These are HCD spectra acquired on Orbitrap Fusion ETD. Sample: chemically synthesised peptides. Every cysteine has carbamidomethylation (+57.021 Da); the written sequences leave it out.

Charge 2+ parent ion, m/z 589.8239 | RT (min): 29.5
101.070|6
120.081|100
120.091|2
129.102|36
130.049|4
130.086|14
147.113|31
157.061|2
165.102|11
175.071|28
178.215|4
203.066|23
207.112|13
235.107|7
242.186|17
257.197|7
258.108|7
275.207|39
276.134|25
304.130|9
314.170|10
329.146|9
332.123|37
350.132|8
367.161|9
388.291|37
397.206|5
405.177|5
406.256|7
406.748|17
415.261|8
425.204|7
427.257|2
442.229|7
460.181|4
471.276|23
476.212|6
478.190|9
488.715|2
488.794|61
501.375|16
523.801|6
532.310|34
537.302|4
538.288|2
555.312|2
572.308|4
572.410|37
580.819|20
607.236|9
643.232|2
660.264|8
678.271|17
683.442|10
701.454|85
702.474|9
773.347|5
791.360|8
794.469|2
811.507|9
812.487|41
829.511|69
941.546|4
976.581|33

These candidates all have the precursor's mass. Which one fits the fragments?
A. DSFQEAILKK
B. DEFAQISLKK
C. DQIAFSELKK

Best fit: A

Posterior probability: 0.99
Ions assigned: 120.081 [Imm-F]; 701.454 [y6]; 829.511 [y7]; 488.794 [y8 2+]; 812.487 [y7-NH3]; 275.207 [y2]; 572.410 [y5]; 388.291 [y3]; 332.123 [b3-H2O]; 129.102 [y1-H2O]; 532.310 [y9 2+]; 976.581 [y8]; 147.113 [y1]; 175.071 [a2]; 276.134 [internal FQ]; 203.066 [b2]; 580.819 [prec-H2O 2+]; 242.186 [internal LK]; 678.271 [b6]; 406.748 [y7-NH3 2+]; 501.375 [y4]; 130.086 [y1-NH3]; 207.112 [internal SF-CO]; 683.442 [y6-H2O]; 314.170 [internal EAI]; 607.236 [b5]; 478.190 [b4]; 329.146 [internal QEA]; 811.507 [y7-H2O]; 415.261 [y7 2+]; 660.264 [b6-H2O]; 791.360 [b7]; 350.132 [b3]; 406.256 [y7-H2O 2+]; 258.108 [internal QE]; 442.229 [internal QEAI]; 257.197 [y2-H2O]; 235.107 [internal SF]; 101.070 [Imm-Q]; 523.801 [y9-NH3 2+]; 476.212 [internal FQEA]; 405.177 [internal FQE]; 773.347 [b7-H2O]; 460.181 [b4-H2O]; 427.257 [internal EAIL]